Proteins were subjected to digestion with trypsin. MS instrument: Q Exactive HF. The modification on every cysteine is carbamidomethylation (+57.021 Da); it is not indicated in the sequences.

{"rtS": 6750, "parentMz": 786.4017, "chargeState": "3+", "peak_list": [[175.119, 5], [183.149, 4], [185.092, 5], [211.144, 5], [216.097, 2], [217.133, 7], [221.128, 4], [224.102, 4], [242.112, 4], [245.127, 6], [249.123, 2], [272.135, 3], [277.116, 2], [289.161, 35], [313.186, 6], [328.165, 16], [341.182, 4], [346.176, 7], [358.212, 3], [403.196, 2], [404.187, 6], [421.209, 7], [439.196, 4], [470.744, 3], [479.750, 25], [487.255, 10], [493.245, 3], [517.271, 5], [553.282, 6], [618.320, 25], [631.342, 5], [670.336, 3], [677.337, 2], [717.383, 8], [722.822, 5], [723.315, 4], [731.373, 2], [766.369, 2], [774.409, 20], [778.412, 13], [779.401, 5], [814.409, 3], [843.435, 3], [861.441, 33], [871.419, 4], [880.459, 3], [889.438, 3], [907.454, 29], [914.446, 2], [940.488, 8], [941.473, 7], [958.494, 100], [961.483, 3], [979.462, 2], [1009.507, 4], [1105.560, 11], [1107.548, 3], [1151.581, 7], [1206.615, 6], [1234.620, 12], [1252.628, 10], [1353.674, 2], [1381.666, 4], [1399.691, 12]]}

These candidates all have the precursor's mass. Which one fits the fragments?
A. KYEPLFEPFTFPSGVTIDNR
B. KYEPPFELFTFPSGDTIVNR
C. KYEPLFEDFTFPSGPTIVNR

Answer: A
Totals of matched b and y ions: 22 for A, 16 for B and 6 for C.

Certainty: confident, 99%
Assignments: 958.494 [y9], 289.161 [y2], 861.441 [y8], 907.454 [b7], 618.320 [y5], 479.750 [y9 2+], 774.409 [y7], 328.165 [internal PFT-H2O], 778.412 [b6], 1234.620 [b10-H2O], 1399.691 [b11], 1105.560 [y10], 1252.628 [b10], 487.255 [internal EPLF], 940.488 [y9-H2O], 717.383 [y6], 346.176 [internal PFT], 217.133 [internal PF-CO], 421.209 [b3], 941.473 [y9-NH3], 1151.581 [b9], 1206.615 [y11], 245.127 [internal PF], 404.187 [y3], 553.282 [y10 2+], 185.092 [internal PS], 211.144 [internal PL], 175.119 [y1], 517.271 [y4], 631.342 [b5], 1381.666 [b11-H2O], 341.182 [internal PSGV], 221.128 [internal FT-CO], 242.112 [internal PSG], 183.149 [internal PL-CO], 224.102 [internal PSG-H2O], 889.438 [b7-H2O], 272.135 [y2-NH3], 358.212 [internal PLF], 493.245 [internal PFTF], 843.435 [y8-H2O], 470.744 [y9-H2O 2+], 249.123 [internal FT], 277.116 [internal FE], 1353.674 [y12], 677.337 [y12 2+], 403.196 [b3-H2O], 731.373 [internal PLFEPF]